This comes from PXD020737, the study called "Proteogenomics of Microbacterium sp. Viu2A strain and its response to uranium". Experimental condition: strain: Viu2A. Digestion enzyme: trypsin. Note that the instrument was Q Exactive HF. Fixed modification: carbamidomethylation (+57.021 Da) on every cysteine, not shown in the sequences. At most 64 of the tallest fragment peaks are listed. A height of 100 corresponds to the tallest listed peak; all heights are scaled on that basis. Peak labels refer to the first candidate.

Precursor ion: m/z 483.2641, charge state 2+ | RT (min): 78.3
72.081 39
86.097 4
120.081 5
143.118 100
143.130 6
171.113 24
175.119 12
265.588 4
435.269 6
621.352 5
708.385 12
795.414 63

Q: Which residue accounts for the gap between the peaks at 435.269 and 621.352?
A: They sit 186.083 apart, and that matches tryptophan (W) (residue mass 186.079).

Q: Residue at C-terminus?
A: That is arginine (R).

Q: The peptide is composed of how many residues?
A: It has 8 residues.

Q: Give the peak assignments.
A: 143.118 (a2), 795.414 (y6), 72.081 (imm. V), 171.113 (b2), 708.385 (y5), 175.119 (y1), 435.269 (y3), 621.352 (y4), 120.081 (imm. F), 86.097 (imm. L/I)

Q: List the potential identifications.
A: AVSSWFIR
Chance of being right: 0.99

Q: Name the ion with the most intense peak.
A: Identity of m/z 143.118: a2 - the first 2 residues (AV), charge 1+, minus CO.